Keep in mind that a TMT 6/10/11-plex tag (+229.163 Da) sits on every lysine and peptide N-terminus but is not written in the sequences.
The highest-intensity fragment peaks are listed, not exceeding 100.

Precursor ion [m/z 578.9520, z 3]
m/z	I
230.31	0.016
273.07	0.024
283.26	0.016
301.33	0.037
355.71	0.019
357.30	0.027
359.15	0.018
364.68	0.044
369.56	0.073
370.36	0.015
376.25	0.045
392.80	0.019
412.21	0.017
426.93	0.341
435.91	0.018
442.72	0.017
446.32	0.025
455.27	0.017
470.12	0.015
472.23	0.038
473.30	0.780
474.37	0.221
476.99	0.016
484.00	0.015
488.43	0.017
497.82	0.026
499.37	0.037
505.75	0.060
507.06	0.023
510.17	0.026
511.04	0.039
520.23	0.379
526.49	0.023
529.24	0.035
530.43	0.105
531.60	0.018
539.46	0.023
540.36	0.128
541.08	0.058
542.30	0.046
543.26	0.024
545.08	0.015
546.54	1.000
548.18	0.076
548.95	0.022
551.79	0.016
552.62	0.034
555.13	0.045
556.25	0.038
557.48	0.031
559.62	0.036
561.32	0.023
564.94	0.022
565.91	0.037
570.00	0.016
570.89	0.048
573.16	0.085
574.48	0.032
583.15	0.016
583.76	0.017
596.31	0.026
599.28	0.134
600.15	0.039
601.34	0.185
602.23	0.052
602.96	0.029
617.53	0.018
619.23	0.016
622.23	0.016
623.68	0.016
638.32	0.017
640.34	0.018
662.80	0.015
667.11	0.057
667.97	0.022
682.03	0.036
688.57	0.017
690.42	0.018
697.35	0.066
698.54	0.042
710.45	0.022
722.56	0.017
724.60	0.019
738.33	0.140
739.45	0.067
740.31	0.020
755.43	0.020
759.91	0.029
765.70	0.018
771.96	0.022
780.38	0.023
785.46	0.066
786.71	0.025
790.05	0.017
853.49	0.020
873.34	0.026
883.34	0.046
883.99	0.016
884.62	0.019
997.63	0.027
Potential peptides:
1) EGGGAHNWGS(ph)PK - 99%
Mass error: +2.8 ppm | Matched intensity: 59%
Peak labels: 376.25 y1, 426.93 b7++, 473.30 y2 or b3, 499.37 y6++, 520.23 b8++, 530.43 b4, 531.60 b4 M+1, 546.54 parent-H3PO4+++, 573.16 parent-H2O+++, 599.28 y4-H3PO4, 600.15 y4-H3PO4 M+1, 601.34 b5, 602.23 b5 M+1, 697.35 y4, 738.33 b6, 739.45 b6 M+1, 785.46 y5-H3PO4, 883.34 y5

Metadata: Sample origin: Drosophila melanogaster. Conditions of this sample: material: mature oocytes and activated unfertilized eggs (mixed in TMT set); extract: global proteome (high-pH reversed-phase fractions combined); mixed conditions: control and calcineurin-perturbed germline, oocyte and activated egg. The peptides result from digestion with trypsin. MS used: Orbitrap Fusion. The fragment scans are low resolution (about ±0.5 m/z).